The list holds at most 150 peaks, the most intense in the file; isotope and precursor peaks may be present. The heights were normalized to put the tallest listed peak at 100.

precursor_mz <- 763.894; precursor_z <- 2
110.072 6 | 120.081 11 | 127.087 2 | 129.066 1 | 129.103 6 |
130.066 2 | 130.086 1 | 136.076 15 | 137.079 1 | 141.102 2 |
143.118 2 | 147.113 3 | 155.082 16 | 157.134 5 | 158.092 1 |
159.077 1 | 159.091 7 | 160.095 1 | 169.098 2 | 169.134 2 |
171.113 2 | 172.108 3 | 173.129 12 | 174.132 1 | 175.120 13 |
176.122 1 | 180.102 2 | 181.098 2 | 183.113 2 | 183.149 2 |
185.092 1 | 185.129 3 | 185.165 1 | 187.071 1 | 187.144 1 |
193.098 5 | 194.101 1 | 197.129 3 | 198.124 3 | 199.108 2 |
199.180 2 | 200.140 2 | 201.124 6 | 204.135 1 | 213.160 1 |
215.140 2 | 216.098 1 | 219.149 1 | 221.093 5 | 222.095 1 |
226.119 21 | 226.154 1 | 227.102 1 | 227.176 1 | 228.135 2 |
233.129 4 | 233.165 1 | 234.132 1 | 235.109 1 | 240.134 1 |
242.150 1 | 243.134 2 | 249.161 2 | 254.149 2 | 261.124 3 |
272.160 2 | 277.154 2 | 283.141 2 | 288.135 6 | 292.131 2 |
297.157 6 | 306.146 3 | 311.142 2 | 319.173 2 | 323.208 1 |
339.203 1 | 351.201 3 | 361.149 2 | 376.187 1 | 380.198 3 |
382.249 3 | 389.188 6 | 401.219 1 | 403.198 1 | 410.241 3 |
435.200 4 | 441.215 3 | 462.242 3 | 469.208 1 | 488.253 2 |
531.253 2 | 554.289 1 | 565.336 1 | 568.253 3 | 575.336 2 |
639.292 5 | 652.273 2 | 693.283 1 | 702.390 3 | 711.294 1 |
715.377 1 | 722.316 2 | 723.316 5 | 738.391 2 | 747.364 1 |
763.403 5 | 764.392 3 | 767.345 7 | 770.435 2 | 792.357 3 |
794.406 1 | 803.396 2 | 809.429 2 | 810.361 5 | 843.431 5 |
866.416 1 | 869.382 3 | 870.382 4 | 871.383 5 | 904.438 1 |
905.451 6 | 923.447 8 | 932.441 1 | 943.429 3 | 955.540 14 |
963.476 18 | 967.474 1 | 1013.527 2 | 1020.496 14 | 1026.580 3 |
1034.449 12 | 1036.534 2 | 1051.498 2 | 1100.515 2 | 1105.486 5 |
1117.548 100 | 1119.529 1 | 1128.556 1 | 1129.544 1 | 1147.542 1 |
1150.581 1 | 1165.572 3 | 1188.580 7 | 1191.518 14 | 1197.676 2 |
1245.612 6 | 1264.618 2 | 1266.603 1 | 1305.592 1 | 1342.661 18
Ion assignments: 1117.55 y10, 226.12 int(PGA), 963.48 y8, 1342.66 y13, 1020.50 y9, 175.12 y1, 120.08 immonium F, 767.35 y6, 1188.58 y11, 1245.61 y12, 639.29 y5, 157.13 a2, 382.25 a5, 351.20 int(PGPV), 185.13 b2, 568.25 y4, 410.24 b5, 254.15 int(GPV), 283.14 int(GAPG), 1100.52 y10-NH3, 866.42 y7, 339.20 b4, 176.12 y1 iso1, 158.09 y1-NH3
Sequence: ALPGAPGPVQAFMDR
Posterior probability: 99%
Theoretical neutral mass: 1525.7711 Da
Matched intensity: 41%
Backbone bonds with an ion: 11 of 14
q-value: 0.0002
Protein: KsdD-like steroid dehydrogenase (SRIMR7_32990, A0ABY3Z9I2)
Residues: 378-392
Protein's organism: Streptomyces rimosus
Precursor neutral mass: 1525.773 Da

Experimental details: Biological source: Streptomyces rimosus subsp. rimosus. Sample conditions: material: cells. Proteins were proteolysed with trypsin. Note that the instrument was Q Exactive HF. Multiply charged fragments may be listed at their singly charged m/z, since the data were charge-deconvoluted.